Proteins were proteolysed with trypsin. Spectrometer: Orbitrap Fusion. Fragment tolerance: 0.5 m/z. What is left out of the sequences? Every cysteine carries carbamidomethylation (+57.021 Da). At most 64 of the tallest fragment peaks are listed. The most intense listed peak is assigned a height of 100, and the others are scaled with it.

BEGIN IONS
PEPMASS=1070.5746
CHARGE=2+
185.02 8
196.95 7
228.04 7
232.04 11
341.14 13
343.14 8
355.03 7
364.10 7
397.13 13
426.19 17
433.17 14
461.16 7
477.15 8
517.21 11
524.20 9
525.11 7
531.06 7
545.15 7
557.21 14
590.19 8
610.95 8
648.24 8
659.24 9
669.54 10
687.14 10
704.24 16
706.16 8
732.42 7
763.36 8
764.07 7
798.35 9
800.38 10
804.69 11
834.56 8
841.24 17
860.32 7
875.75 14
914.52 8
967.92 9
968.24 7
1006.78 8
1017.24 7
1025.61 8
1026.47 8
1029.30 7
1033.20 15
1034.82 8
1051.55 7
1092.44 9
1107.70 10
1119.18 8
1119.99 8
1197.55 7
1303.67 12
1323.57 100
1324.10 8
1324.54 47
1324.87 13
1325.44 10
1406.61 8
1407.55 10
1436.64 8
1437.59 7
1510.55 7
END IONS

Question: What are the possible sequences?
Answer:
  FTDLNLIPNSPIQVAAVDGR	confident, 99%

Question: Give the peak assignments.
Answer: y(13) at 1323.57, b(6) at 704.24, y(11)++ at 557.21, y(2) at 232.04, y(5) at 517.21, b(6)-NH3 or y(7) at 687.14, b(7)-NH3 at 800.38, y(8)-NH3 at 798.35, b(4) at 477.15, b(8) at 914.52, y(10) at 1025.61, b(3) at 364.10

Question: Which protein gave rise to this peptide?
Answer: ATPase (AAA+ superfamily)-like (Tery_3115, Q10ZS6), residues 111 to 130.

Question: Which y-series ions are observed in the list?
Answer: y2, y5, y10, y11 and y13.

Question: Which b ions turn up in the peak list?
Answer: b3, b4, b6 and b8.

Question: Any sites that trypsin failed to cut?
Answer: None present.